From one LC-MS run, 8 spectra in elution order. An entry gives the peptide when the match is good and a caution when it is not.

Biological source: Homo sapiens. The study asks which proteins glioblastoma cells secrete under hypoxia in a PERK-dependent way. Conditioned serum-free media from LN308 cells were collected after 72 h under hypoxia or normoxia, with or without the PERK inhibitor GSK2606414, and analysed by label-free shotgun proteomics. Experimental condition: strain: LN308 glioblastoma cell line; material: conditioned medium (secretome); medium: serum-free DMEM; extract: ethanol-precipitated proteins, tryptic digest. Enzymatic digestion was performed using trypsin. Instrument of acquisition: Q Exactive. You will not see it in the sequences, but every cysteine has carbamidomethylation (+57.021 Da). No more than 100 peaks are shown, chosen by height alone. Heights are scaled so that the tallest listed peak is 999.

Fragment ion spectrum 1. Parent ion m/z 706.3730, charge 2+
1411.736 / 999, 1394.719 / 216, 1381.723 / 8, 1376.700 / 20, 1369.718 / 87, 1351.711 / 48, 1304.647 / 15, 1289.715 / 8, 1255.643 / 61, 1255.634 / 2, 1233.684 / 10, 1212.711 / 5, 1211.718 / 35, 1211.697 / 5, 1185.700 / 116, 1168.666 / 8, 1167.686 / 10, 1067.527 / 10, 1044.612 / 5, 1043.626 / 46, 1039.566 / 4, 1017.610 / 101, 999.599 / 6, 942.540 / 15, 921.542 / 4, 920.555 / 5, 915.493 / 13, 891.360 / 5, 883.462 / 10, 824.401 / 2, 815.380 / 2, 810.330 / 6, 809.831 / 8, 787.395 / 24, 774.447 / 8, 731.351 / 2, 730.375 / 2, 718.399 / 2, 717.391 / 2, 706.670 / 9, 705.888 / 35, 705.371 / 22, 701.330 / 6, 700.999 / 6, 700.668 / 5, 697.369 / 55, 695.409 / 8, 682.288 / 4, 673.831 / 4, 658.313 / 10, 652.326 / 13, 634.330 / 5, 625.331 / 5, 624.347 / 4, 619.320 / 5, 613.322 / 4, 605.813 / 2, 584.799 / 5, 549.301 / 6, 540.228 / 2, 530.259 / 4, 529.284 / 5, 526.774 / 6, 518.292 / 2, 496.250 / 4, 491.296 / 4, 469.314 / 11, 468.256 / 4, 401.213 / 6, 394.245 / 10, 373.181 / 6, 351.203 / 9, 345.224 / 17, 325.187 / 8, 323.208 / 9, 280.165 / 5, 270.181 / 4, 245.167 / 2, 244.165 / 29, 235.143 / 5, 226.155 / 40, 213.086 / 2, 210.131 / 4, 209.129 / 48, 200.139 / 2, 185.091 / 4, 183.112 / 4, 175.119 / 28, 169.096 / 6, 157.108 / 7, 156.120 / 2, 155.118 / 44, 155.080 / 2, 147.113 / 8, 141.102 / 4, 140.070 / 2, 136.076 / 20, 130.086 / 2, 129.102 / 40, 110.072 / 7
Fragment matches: y1-H2O at 157.11 | y1 at 175.12 | y3 at 345.22 | b3 at 373.18 | b4 at 529.28 | y10++ at 584.80 | b11++ at 619.32 | p-H2O++ at 697.37 | b7-NH3 at 824.40 | y8 at 883.46 | y9 at 1039.57 | b9 at 1067.53 | p at 1411.74
Peptide: SRERPSQPEGLR (prob. 0.60) or none of these (prob. 0.40)
Precursor neutral mass: 1410.731 Da

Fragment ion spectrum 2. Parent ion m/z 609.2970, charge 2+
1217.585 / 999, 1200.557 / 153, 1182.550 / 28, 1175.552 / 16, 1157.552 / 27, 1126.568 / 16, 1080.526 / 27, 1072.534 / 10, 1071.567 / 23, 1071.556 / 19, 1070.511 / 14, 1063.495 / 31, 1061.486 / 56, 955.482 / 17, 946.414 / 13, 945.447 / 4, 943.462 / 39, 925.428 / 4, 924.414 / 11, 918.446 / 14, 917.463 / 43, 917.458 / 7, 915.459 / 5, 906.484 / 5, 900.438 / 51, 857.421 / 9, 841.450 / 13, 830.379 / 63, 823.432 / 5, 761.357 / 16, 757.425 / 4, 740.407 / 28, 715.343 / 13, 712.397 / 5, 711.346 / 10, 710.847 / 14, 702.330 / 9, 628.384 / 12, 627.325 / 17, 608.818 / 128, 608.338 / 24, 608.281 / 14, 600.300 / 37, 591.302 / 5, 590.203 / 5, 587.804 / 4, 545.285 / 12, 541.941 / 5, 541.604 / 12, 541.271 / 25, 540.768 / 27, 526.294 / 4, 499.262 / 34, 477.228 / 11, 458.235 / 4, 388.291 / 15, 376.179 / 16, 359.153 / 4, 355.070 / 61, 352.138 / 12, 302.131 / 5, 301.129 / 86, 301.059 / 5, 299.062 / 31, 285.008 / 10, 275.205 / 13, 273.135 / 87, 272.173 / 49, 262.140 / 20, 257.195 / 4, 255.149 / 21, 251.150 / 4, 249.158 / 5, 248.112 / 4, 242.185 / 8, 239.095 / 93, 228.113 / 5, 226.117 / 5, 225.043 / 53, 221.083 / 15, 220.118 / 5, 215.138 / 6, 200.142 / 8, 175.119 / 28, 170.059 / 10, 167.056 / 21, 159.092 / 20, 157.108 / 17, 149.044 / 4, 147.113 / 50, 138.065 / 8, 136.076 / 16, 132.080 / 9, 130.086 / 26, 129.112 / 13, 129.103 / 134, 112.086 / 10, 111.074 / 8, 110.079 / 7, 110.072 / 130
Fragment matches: H immonium at 110.07 | H immonium isotope at 111.07 | R-NH3 immonium at 112.09 | Y immonium at 136.08 | y1-H2O at 157.11 | y1 at 175.12 | y2-NH3 at 255.15 | y2 at 272.17 | a2 at 273.14 | b2 at 301.13 | b2 isotope at 302.13 | y8++ at 540.77 | y8++ isotope at 541.27 | b4 at 590.20 | y5 at 628.38 | y6-NH3 at 740.41 | y6 at 757.43 | y7-NH3 at 900.44 | y7 at 917.46 | b7 at 946.41 | y8-NH3 at 1063.50 | y8 at 1080.53 | p at 1217.59
Peptide: HYCESLRPR (prob. 0.99)
Formula: C51H80N18O15S
Matched intensity: 51%
Cleavages seen: 6 of 8
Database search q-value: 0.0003
Precursor neutral mass: 1216.579 Da

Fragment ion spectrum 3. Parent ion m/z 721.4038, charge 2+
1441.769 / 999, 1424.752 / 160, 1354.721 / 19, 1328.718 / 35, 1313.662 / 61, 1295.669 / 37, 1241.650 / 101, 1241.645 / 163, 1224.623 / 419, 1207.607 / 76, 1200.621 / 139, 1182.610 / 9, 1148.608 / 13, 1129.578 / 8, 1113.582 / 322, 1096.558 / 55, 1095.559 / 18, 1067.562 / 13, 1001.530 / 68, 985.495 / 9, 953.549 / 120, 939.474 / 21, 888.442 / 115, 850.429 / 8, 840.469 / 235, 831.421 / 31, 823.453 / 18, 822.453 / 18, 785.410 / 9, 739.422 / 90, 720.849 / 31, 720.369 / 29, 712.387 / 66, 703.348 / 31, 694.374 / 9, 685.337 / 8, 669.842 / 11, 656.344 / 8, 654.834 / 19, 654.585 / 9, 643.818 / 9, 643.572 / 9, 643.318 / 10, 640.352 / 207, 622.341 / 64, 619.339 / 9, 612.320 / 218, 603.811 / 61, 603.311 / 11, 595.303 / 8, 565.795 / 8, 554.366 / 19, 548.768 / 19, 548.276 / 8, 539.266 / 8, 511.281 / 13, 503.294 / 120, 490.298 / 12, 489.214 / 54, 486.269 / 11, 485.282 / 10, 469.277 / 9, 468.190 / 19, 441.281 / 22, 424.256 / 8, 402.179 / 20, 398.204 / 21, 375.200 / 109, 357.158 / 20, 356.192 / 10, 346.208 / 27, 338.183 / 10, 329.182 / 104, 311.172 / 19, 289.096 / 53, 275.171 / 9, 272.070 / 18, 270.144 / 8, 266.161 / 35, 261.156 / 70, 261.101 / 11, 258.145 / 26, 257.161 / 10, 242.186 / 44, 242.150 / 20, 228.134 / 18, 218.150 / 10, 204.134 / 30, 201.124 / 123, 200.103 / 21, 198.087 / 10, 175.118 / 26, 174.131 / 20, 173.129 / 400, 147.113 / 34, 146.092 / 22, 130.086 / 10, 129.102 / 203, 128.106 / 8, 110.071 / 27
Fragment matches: y1-H2O at 129.10 | y1-NH3 at 130.09 | y1 at 147.11 | b2 at 242.19 | y2-H2O at 257.16 | y2-NH3 at 258.15 | y2 at 275.17 | b7-NH3++ at 346.21 | b4-NH3 at 424.26 | b4 at 441.28 | y4 at 490.30 | b5 at 554.37 | y5 at 619.34 | y12-NH3++ at 656.34 | y7 at 831.42 | y8 at 888.44 | y9 at 1001.53 | y10 at 1129.58 | y11-H2O at 1182.61 | y11 at 1200.62 | y12 at 1328.72
Peptide: LKAQLGPDESKQK (prob. 0.90)
Formula: C62H108N18O21
Matched intensity: 14%
Cleavages seen: 10 of 12
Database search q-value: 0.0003
Precursor neutral mass: 1440.793 Da

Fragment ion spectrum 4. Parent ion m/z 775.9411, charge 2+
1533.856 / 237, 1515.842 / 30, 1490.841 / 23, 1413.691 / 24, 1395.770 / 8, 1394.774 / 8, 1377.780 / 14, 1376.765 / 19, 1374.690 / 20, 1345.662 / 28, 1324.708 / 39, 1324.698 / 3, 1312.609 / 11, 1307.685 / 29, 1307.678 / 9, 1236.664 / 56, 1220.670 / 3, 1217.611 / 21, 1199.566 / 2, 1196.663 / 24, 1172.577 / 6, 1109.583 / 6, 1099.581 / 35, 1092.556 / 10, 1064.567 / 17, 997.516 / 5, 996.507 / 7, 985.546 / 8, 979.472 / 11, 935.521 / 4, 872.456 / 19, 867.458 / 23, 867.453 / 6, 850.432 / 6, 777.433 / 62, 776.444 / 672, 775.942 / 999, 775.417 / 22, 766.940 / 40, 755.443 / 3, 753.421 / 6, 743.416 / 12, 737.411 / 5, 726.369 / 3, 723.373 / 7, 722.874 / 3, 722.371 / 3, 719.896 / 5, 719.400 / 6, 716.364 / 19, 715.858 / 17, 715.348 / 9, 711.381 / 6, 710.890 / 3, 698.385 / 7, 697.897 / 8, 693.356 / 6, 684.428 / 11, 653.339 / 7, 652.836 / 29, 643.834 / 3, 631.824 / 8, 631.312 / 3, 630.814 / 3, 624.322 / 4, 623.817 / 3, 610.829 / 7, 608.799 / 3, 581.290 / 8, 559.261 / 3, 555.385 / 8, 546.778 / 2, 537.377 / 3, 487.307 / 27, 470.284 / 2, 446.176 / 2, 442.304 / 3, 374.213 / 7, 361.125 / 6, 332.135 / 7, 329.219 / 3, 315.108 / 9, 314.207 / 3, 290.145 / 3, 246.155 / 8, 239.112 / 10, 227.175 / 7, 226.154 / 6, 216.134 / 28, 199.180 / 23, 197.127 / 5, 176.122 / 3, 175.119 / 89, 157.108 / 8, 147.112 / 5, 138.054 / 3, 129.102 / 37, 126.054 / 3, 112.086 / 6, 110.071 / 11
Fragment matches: H immonium at 110.07 | R-NH3 immonium at 112.09 | y1-H2O at 157.11 | y1 at 175.12 | y1 isotope at 176.12 | a2 at 199.18 | b2 at 227.18 | b3 at 314.21 | int. ISK at 329.22 | b4 at 442.30 | y4-NH3 at 470.28 | y4 at 487.31 | b5-H2O at 537.38 | y9-NH3++ at 546.78 | b5 at 555.39 | b11++ at 610.83 | b6 at 684.43 | y12-NH3++ at 710.89 | y12++ at 719.40 | y12++ isotope at 719.90 | y6 at 753.42 | p-H2O++ at 766.94 | p++ at 775.94 | p++ isotope at 776.44 | y7-NH3 at 850.43 | y7 at 867.45 | b8 at 935.52 | y8-NH3 at 979.47 | y8 at 996.51 | y8 isotope at 997.52 | b9 at 1064.57 | y9-NH3 at 1092.56 | y9 at 1109.58 | b11 at 1220.67 | y11-NH3 at 1307.69 | y11 at 1324.71 | b12 at 1376.77
Peptide: IISKIENHEGVRR (prob. 0.99)
Formula: C66H115N23O20
Matched intensity: 68%
Cleavages seen: 11 of 12
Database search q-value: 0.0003
Precursor neutral mass: 1549.868 Da

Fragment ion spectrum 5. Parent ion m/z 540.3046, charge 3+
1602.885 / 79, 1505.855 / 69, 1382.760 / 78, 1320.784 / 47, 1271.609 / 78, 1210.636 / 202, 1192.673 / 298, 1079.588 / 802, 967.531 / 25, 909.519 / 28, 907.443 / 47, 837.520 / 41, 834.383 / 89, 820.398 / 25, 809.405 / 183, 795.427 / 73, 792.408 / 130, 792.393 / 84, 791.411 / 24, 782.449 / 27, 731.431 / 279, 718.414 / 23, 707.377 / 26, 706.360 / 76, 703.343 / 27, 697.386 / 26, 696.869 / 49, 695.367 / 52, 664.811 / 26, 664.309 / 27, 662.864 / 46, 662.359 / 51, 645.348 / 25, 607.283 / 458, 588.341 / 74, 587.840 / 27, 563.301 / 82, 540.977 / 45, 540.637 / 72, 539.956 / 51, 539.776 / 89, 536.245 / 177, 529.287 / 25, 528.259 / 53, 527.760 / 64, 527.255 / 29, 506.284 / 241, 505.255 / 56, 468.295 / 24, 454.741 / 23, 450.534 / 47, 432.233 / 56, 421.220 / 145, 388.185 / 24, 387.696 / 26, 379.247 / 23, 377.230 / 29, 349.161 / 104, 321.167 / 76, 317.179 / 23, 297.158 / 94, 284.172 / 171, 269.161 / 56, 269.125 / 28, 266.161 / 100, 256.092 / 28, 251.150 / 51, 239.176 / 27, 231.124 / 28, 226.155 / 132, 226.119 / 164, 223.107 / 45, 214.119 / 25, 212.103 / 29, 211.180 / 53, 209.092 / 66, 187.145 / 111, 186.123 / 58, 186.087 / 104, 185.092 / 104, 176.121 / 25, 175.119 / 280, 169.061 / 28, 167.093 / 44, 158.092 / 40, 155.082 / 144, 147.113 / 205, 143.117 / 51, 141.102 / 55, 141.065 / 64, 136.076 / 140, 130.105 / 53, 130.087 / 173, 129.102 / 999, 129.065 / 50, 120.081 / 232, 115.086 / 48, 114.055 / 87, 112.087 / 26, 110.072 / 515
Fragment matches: H immonium at 110.07 | b1 at 114.06 | y1-H2O at 129.10 | y1-NH3 at 130.09 | y1-H2O isotope at 130.11 | y1 at 147.11 | b2 at 185.09 | b4++ at 214.12 | y2-H2O at 266.16 | y2 at 284.17 | y3-H2O at 379.25 | y4 at 468.30 | y11-H2O++ at 587.84 | y7 at 782.45 | y9 at 967.53 | y11 at 1192.67 | y12 at 1320.78 | y14 at 1505.86
Peptide: (ac)-AANKPKGQNSLALHK (prob. 0.99)
Formula: C70H119N23O21
Matched intensity: 30%
Cleavages seen: 9 of 14
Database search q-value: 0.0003
Precursor neutral mass: 1617.892 Da

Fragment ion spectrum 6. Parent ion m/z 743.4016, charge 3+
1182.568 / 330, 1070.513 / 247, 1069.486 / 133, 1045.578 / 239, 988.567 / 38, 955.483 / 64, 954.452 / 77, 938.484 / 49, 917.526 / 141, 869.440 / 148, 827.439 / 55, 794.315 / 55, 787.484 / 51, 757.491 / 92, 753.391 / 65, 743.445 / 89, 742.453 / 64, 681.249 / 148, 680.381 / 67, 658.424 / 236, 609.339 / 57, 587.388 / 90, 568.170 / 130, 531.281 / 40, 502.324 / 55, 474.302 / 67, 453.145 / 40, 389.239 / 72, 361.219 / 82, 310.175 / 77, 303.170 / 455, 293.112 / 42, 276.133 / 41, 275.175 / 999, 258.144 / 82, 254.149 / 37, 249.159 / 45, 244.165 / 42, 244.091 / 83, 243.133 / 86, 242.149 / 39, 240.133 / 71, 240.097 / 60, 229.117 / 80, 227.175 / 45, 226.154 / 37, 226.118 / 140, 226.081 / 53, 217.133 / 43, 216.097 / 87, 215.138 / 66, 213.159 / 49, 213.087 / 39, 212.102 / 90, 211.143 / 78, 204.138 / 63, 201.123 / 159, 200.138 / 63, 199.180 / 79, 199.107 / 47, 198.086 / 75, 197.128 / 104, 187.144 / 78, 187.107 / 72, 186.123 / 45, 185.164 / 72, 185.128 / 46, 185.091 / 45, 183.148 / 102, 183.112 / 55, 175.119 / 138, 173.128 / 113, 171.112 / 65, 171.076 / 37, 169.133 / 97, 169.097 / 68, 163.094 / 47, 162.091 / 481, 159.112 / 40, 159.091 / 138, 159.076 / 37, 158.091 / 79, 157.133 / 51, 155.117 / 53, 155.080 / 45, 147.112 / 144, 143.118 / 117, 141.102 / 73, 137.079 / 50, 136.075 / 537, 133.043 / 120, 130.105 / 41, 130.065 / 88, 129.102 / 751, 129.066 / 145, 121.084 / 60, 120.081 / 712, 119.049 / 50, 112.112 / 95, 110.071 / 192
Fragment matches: F immonium at 120.08 | F immonium isotope at 121.08 | C(cam) immonium at 133.04 | Y immonium at 136.08 | Y immonium isotope at 137.08 | y1-NH3 at 158.09 | b2-NH3 at 169.10 | y1 at 175.12 | b2 at 186.12 | int. IGA at 242.15 | y3 at 361.22 | y4 at 474.30 | y5 at 587.39 | b5 at 609.34 | y6 at 658.42 | b6 at 680.38 | y7 at 757.49 | b7 at 827.44 | b16-NH3++ at 869.44 | y8 at 917.53 | b8-NH3 at 938.48 | y9 at 988.57 | y10 at 1045.58
Peptide: KGFYLAFQDIGACVALLSVR (prob. 0.99)
Formula: C103H162N26O27S
Matched intensity: 27%
Cleavages seen: 13 of 19
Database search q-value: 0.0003
Precursor neutral mass: 2227.183 Da

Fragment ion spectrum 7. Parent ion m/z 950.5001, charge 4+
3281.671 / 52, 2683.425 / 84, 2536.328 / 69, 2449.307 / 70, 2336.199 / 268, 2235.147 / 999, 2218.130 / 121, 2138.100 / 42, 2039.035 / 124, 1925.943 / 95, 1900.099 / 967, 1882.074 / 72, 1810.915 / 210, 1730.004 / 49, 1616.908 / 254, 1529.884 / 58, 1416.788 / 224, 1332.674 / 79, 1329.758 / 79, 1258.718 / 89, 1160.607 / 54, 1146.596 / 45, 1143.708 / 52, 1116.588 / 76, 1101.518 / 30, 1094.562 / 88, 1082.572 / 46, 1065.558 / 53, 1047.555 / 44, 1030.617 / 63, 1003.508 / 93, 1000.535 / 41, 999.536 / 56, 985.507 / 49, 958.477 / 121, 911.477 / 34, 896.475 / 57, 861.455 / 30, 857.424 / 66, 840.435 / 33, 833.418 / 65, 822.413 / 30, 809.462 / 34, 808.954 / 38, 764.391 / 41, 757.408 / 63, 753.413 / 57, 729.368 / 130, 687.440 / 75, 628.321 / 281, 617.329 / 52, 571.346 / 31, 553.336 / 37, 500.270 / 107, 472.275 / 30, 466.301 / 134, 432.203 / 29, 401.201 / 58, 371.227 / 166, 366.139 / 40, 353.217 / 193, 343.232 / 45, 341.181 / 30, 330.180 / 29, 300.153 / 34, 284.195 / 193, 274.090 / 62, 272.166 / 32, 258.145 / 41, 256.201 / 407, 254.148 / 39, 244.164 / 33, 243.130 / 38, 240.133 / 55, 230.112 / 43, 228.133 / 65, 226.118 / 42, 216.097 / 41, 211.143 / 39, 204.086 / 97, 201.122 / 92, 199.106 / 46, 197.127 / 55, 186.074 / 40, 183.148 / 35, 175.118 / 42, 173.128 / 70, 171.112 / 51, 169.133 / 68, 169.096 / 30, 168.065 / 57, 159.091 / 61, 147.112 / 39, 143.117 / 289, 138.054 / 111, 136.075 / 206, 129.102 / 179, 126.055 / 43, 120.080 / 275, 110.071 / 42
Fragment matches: F immonium at 120.08 | Y immonium at 136.08 | int. GL-CO at 143.12 | int. PV-CO at 169.13 | int. GL at 171.11 | a2 at 173.13 | y1 at 175.12 | int. PV at 197.13 | int. TP at 199.11 | b2 at 201.12 | int. TQ at 230.11 | b3-H2O at 240.13 | int. PGV at 254.15 | b3 at 258.15 | y2 at 272.17 | int. GLE at 300.15 | int. PGVS at 341.18 | a4 at 343.23 | b4-H2O at 353.22 | b4 at 371.23 | int. TGLE at 401.20 | y3 at 432.20 | a5 at 472.28 | b5 at 500.27 | int. PGVSYI at 617.33 | y5 at 628.32 | y6 at 729.37 | b8 at 753.41 | b9 at 840.44 | y7 at 857.42 | y8 at 958.48 | b10-H2O at 985.51 | b10 at 1003.51 | b11 at 1116.59 | b13-H2O at 1332.67 | y17 at 1810.92 | y18 at 1925.94 | y19 at 2039.04 | y20 at 2138.10 | y21-NH3 at 2218.13 | y21 at 2235.15 | y22 at 2336.20 | y23 at 2449.31 | y24 at 2536.33 | y31-H2O at 3281.67
Peptide: VTGLEPGVSYIFSLTPVLDGVRGPEASVTQTPVCPR (prob. 0.99)
Formula: C169H272N44O53S
Matched intensity: 52%
Cleavages seen: 23 of 35
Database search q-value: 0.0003
Precursor neutral mass: 3797.971 Da

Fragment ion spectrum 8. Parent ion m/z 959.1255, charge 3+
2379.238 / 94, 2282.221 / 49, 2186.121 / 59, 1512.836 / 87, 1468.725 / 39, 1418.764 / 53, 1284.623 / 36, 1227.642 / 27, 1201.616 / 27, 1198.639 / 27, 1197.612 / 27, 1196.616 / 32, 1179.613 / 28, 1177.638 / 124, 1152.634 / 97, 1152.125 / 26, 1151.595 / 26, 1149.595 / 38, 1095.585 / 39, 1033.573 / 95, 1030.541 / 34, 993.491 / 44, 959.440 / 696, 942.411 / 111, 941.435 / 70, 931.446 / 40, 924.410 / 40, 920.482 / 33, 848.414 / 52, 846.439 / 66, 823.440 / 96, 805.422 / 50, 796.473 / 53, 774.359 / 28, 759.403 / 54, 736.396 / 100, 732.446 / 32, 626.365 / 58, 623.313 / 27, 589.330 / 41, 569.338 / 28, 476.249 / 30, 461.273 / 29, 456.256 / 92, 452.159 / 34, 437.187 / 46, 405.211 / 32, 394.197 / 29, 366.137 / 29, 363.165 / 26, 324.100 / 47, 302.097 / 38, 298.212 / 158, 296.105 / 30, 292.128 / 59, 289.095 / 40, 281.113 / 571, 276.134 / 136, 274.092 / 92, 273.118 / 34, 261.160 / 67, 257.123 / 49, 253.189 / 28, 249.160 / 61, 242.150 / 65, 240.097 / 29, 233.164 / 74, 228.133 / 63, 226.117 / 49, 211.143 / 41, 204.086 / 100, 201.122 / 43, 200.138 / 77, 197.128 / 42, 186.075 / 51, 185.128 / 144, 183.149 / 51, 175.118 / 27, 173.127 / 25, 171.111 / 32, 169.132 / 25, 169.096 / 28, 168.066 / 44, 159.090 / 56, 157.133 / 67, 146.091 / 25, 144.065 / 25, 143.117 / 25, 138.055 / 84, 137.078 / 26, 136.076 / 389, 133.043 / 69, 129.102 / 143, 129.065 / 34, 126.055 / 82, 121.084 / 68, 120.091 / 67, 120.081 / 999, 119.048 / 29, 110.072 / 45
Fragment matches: F immonium at 120.08 | F immonium isotope at 121.08 | C(cam) immonium at 133.04 | Y immonium at 136.08 | Y immonium isotope at 137.08 | a2 at 157.13 | int. IS-CO at 173.13 | int. PI-CO at 183.15 | b2 at 185.13 | int. NI-CO at 200.14 | int. IS at 201.12 | int. PI at 211.14 | int. NI at 228.13 | int. IF-CO at 233.16 | int. QQ at 257.12 | int. IF at 261.16 | int. TGN at 273.12 | int. QF at 276.13 | y2 at 281.11 | int. QC at 289.10 | int. YQ at 292.13 | int. CY-CO at 296.11 | b3 at 298.21 | int. CY at 324.10 | int. QFS at 363.17 | y3 at 394.20 | int. IYQ at 405.21 | int. CYI at 437.19 | int. QCY at 452.16 | b4 at 461.27 | b5 at 589.33 | b6 at 736.40 | b7-H2O at 805.42 | b7 at 823.44 | b8 at 920.48 | b9 at 1033.57 | b10-NH3 at 1179.61 | b10 at 1196.62 | b10 isotope at 1197.61 | b13 at 1468.73
Peptide: ALIYQFSPIYTGNISSFQQCYIFD (prob. 0.99)
Formula: C135H191N29O39S
Matched intensity: 52%
Cleavages seen: 12 of 23
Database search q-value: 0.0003
Precursor neutral mass: 2874.355 Da